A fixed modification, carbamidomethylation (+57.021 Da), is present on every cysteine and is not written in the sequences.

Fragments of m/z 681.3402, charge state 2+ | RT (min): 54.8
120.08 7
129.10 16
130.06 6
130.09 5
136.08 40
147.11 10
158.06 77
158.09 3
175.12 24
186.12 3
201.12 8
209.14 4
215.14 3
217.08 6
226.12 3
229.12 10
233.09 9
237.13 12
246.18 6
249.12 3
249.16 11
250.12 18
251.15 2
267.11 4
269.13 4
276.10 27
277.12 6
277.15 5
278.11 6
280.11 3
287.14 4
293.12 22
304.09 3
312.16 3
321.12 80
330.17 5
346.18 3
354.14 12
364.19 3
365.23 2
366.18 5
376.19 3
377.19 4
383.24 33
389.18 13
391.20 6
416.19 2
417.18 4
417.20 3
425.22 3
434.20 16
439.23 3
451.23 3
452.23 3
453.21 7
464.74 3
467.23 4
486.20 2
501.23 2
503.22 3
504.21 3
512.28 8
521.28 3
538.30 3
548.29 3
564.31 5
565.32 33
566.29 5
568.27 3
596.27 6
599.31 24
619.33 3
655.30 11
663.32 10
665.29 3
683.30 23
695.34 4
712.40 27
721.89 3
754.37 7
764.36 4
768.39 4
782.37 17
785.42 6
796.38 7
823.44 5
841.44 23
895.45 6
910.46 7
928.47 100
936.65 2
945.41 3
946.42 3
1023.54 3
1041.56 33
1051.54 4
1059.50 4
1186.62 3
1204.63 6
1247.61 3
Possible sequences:
#1 [Carbamyl]-NYLSELSEHVK (99%)
Theoretical neutral mass: 1360.6623 Da | Mass error: +2.6 ppm | Intensity explained: 65% | Cleavages seen: 10 of 10 | Residues the ladder does not order: none
Fragment assignments:
129.10 → y1-H2O
130.06 → a1
130.09 → y1-NH3
136.08 → imm(Y)
147.11 → y1
158.06 → b1
201.12 → LS internal
209.14 → HV-CO internal
217.08 → SE internal
237.13 → HV internal
246.18 → y2
249.16 → YL-CO internal
267.11 → EH internal
277.15 → YL internal
293.12 → a2
304.09 → b2-NH3
312.16 → LSE-H2O internal
321.12 → b2
330.17 → LSE internal
346.18 → YLS-H2O internal
354.14 → SEH internal
364.19 → YLS internal
365.23 → y3-H2O
366.18 → EHV internal
383.24 → y3
416.19 → b3-H2O
417.18 → b3-NH3
417.20 → SELS internal
434.20 → b3
453.21 → SEHV internal
464.74 → y8++
467.23 → LSEH internal
503.22 → b4-H2O
504.21 → b4-NH3
512.28 → y4
521.28 → y9++
599.31 → y5
712.40 → y6
823.44 → y7-H2O
841.44 → y7
910.46 → y8-H2O
928.47 → y8
1023.54 → y9-H2O
1041.56 → y9
1186.62 → y10-H2O
1204.63 → y10

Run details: This one is from Homo sapiens. Acquired with HCD fragmentation.